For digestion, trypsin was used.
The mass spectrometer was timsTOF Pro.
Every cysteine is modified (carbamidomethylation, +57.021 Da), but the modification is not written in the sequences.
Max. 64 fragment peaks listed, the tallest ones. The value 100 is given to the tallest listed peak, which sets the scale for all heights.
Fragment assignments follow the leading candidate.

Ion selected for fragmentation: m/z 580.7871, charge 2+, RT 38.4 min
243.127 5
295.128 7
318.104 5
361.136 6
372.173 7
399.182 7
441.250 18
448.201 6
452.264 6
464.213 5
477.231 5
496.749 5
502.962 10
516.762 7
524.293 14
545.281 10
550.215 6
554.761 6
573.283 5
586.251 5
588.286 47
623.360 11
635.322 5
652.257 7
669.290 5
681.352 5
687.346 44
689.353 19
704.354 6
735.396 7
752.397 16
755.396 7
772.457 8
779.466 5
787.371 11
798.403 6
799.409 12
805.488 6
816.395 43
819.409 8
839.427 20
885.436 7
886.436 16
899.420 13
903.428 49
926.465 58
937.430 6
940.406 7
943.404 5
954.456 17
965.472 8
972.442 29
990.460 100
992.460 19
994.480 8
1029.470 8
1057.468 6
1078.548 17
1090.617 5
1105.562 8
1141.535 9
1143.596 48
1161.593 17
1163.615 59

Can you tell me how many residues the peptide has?
10 residues in total.

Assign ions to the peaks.
- 441.250: y3
- 573.283: b6
- 588.286: y4
- 752.397: y6-CH4SO
- 816.395: y6
- 839.427: y7-CH4SO
- 903.428: y7
- 926.465: y8-CH4SO
- 972.442: y8-H2O
- 990.460: y8

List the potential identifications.
#1 GLSSEVM[Oxidation]FFK 99%

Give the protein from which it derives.
Protease-4 (SAMN05444388_101194, A0A1M5G010), residues 160 to 169; number of other genes with the same peptide: 1.

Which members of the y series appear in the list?
y3, y4, y6, y7 and y8.

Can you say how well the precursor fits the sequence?
The m/z calculates to 580.7864, so the error is +1.1 ppm.